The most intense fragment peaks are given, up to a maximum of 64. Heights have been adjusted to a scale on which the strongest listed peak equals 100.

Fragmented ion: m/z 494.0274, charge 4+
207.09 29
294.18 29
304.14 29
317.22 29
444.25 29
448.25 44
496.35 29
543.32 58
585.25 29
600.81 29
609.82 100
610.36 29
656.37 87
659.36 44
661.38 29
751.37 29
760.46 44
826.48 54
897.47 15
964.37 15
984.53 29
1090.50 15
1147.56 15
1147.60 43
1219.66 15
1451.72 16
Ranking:
#1 SKDIVLVAYSALGSHREK	90%
Calculated monoisotopic mass: 1972.0742 Da
Error: +3.2 ppm
Precursor neutral mass: 1972.080 Da
Peak labels: 656.37 y5; 897.47 y8 +ALG; 984.53 y9 +S; 609.82 y11^2 +AY; 444.25 b4; 543.32 b5 +V; 826.48 b8 +LVA; 1147.60 b11 +YSA; 659.36 b13^2 +LG; 600.81 y11-18^2

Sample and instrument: The proteins underwent trypsin digestion.